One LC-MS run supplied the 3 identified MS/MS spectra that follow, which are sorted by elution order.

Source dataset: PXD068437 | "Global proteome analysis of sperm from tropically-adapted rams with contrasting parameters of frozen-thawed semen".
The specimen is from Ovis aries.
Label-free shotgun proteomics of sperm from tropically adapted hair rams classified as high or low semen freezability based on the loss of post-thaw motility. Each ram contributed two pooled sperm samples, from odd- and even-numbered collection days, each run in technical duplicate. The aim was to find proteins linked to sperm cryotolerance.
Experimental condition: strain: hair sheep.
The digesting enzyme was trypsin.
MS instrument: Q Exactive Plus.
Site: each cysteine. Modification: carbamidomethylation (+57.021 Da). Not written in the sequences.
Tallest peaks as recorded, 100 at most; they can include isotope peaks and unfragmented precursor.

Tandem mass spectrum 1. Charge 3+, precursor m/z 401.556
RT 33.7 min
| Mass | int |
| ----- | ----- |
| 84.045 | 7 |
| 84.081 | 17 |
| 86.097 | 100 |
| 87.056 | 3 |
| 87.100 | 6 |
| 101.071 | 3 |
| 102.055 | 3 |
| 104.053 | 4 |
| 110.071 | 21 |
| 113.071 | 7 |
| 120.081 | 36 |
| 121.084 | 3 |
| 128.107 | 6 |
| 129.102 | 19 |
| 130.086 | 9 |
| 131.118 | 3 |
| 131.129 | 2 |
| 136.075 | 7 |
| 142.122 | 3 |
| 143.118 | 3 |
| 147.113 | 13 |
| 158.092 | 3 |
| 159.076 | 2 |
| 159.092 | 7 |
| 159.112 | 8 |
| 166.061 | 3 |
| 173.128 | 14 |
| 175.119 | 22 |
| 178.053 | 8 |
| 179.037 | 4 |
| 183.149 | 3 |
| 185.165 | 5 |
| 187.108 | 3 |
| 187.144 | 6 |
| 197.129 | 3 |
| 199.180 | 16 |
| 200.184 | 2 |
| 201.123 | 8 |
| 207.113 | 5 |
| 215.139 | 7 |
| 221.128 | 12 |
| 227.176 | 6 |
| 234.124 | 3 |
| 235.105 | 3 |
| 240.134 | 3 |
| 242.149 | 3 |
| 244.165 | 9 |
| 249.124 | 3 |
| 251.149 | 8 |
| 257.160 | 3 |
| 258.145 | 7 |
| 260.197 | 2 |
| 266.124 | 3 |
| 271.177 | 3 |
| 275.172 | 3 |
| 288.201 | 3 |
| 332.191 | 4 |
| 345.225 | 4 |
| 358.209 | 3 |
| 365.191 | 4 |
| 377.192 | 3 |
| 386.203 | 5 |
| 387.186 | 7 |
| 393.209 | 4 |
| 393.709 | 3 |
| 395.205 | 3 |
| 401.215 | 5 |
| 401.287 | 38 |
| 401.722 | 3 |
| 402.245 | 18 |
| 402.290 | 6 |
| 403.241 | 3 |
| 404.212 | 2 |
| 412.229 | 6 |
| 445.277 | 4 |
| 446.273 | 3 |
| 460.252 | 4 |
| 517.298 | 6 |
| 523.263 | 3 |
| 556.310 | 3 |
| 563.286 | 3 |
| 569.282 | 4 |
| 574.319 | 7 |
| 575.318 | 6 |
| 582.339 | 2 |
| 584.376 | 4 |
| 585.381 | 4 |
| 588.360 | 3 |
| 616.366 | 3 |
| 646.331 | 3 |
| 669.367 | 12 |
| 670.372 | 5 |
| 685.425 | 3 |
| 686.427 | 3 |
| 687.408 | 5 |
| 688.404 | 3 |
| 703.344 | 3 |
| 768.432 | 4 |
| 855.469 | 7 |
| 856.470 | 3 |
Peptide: VTFSVSGLHQK [0.99]
Chemical formula: C54H87N15O16; Explained intensity: 44%; Cleavages seen: 8 of 10
Annotated peaks: 147.113 y1; 275.172 y2; 412.229 y3; 582.339 y5; 669.367 y6; 768.432 y7; 855.469 y8; 201.123 b2; 129.102 y1-H2O; 130.086 y1-NH3; 257.160 y2-H2O; 258.145 y2-NH3; 395.205 y3-NH3; 173.128 a2; 84.045 imm Q-NH3; 84.081 imm K-NH3; 86.097 imm L/I; 101.071 imm Q; 110.071 imm H; 120.081 imm F; 87.100 imm L/I+i; 121.084 imm F+i; 670.372 y6+i; 856.470 y8+i

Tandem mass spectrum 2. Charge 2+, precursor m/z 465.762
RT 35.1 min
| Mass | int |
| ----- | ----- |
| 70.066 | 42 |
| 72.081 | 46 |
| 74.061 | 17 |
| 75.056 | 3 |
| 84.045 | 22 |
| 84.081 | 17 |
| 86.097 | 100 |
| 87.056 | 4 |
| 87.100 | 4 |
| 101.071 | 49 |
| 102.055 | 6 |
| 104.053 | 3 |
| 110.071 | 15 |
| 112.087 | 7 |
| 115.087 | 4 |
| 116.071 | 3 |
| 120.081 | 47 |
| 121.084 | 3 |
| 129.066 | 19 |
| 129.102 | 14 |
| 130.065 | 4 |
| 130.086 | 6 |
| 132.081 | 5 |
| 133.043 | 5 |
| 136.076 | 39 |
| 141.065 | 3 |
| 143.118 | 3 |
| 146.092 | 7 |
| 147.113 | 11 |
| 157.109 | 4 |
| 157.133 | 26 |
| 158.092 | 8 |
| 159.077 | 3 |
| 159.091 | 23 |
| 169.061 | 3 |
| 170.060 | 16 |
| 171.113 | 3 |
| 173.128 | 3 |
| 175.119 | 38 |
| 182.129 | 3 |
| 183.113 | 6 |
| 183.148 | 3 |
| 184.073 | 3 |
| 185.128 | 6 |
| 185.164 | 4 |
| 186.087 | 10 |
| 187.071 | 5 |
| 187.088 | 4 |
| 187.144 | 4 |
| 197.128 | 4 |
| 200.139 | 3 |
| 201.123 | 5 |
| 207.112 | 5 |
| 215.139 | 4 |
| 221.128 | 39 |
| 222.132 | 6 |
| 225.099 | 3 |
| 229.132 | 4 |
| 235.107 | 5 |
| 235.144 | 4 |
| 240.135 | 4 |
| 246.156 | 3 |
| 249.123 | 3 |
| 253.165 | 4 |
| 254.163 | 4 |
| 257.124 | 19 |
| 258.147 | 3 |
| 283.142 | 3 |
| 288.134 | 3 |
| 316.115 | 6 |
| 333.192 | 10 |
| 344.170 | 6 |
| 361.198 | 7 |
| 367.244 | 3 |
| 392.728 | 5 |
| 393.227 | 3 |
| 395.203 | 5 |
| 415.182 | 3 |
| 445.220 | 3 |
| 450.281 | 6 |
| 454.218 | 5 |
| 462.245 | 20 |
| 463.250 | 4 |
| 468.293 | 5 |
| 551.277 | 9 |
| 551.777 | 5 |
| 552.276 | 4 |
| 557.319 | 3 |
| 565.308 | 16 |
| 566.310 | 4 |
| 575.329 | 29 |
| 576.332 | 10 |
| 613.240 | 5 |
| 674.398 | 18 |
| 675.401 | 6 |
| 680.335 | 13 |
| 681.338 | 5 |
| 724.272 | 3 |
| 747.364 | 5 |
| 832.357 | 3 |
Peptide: AGQVLTWR [0.99]
Chemical formula: C42H67N13O11; Explained intensity: 46%; Cleavages seen: 6 of 7
Annotated peaks: 175.119 y1; 361.198 y2; 462.245 y3; 575.329 y4; 674.398 y5; 129.066 b2; 257.124 b3; 157.109 y1-H2O; 158.092 y1-NH3; 344.170 y2-NH3; 445.220 y3-NH3; 557.319 y4-H2O; 392.728 y6-H2O^2; 101.071 a2; 229.132 a3; 72.081 imm V; 74.061 imm T; 84.045 imm Q-NH3; 86.097 imm L/I; 112.087 imm R-NH3; 159.091 imm W; 87.100 imm L/I+i; 393.227 y6-H2O^2+i; 463.250 y3+i; 576.332 y4+i; 675.401 y5+i

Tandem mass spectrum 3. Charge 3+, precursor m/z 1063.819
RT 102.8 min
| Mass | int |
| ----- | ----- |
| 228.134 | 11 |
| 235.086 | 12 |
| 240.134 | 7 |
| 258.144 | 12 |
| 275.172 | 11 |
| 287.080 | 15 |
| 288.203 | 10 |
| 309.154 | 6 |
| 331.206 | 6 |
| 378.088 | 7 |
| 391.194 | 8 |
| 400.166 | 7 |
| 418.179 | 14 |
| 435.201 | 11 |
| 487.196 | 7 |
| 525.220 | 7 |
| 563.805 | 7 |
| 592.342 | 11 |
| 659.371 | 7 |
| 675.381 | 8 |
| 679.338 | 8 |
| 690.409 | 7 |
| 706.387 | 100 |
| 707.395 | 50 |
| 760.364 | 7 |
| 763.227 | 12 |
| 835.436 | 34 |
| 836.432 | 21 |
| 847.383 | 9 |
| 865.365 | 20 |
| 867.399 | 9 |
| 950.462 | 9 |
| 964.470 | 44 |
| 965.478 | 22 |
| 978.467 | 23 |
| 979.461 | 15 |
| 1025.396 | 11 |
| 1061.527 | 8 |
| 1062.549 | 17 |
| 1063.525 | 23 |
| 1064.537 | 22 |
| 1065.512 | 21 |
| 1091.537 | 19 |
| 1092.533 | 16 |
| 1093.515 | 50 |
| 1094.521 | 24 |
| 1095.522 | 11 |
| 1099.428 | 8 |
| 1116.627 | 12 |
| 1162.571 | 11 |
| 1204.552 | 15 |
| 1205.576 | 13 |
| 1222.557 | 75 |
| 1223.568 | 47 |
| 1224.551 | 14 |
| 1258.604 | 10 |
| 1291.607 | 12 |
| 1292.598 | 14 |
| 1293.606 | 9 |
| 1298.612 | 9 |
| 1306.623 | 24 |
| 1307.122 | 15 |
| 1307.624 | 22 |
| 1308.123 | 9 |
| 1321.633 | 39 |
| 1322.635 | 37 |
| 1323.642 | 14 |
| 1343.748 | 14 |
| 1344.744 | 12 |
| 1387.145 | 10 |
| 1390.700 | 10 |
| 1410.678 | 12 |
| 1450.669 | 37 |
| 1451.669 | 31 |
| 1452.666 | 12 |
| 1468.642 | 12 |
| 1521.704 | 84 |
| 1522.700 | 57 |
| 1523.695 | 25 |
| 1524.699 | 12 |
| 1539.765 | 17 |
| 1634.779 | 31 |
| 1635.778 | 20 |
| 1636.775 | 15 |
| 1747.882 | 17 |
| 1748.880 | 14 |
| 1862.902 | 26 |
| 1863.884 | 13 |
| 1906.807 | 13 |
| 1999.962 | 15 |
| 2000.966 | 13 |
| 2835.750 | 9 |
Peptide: SLGCCPSEGELHDLIAEVEEEEPTGYIR [0.99]
Chemical formula: C134H209N35O51S2; Explained intensity: 64%; Cleavages seen: 16 of 27
Annotated peaks: 288.203 y2; 706.387 y6; 835.436 y7; 964.470 y8; 1093.515 y9; 1222.557 y10; 1321.633 y11; 1450.669 y12; 1521.704 y13; 1634.779 y14; 1747.882 y15; 1862.902 y16; 1999.962 y17; 1306.623 y23^2; 258.144 b3; 418.179 b4; 1204.552 y10-H2O; 1205.576 y21-H2O^2; 240.134 b3-H2O; 400.166 b4-H2O; 378.088 int GCC; 707.395 y6+i; 965.478 y8+i; 1094.521 y9+i; 1095.522 y9+2i; 1223.568 y10+i; 1307.122 y23^2+i; 1307.624 y23^2+2i; 1308.123 y23^2+3i; 1322.635 y11+i; 1323.642 y11+2i; 1451.669 y12+i; 1452.666 y12+2i; 1522.700 y13+i; 1523.695 y13+2i; 1524.699 y13+3i; 1635.778 y14+i; 1636.775 y14+2i; 1748.880 y15+i; 2000.966 y17+i